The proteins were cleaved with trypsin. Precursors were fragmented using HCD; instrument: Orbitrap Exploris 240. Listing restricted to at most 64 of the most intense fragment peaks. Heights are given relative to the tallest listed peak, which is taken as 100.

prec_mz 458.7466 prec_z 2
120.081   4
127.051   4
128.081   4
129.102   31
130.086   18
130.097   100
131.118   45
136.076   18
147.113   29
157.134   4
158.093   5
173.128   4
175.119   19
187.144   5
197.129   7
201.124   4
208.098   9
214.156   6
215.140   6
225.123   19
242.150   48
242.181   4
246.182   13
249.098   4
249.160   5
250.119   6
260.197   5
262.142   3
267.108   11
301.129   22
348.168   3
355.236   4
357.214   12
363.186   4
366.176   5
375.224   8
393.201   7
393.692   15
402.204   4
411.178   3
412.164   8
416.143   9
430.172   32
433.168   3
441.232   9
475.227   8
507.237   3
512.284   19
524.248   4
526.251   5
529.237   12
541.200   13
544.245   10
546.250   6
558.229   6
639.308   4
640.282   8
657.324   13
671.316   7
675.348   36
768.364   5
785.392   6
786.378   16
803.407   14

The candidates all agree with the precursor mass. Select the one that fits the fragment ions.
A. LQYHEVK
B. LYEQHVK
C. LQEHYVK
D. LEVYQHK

A. The number of matched b and y ions is 9 for A, 5 for B, 7 for C and 3 for D.

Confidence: 99%
Ion assignments:
* 129.102 = y1-H2O
* 130.086 = y1-NH3
* 136.076 = immonium Y
* 147.113 = y1
* 214.156 = a2
* 225.123 = b2-NH3
* 242.150 = b2
* 246.182 = y2
* 348.168 = internal HEV-H2O
* 357.214 = y3-H2O
* 366.176 = internal HEV
* 375.224 = y3
* 393.201 = y6-H2O++
* 393.692 = y6-NH3++
* 402.204 = y6++
* 412.164 = internal YHE-H2O
* 430.172 = internal YHE
* 512.284 = y4
* 529.237 = internal YHEV
* 558.229 = internal QYHE
* 671.316 = b5
* 675.348 = y5
* 785.392 = y6-H2O
* 786.378 = y6-NH3
* 803.407 = y6